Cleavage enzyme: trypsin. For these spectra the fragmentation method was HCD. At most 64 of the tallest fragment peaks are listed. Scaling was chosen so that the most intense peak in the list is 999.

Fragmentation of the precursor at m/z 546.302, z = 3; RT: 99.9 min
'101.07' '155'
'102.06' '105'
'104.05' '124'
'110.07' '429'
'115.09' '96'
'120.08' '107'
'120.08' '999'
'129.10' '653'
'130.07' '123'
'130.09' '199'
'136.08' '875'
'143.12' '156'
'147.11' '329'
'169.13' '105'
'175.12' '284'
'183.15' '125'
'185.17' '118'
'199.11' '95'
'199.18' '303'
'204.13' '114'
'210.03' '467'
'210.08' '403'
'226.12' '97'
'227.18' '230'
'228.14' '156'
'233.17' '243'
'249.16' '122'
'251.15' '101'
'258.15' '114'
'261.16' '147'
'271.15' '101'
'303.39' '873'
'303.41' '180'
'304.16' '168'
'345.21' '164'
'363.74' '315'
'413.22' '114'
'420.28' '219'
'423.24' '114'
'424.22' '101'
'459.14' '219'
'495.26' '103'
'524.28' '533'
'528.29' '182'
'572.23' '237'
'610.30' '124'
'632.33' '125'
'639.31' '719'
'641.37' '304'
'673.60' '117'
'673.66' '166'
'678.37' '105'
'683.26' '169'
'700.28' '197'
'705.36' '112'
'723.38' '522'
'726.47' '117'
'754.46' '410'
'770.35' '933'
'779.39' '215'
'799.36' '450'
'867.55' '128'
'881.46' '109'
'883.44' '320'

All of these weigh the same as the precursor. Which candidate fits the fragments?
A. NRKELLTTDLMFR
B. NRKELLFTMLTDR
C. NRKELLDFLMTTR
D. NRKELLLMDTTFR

Option: D; peptide: NRKELLLMDTTFR.

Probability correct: 0.99
Peak assignments: 102.06 immonium E; 104.05 immonium M; 120.08 immonium F; 175.12 y1; 271.15 b2; 423.24 y3; 524.28 y4; 528.29 b4; 639.31 y5; 641.37 b5; 723.38 b12-NH3²⁺; 726.47 a6; 754.46 b6; 770.35 y6; 867.55 b7; 883.44 y7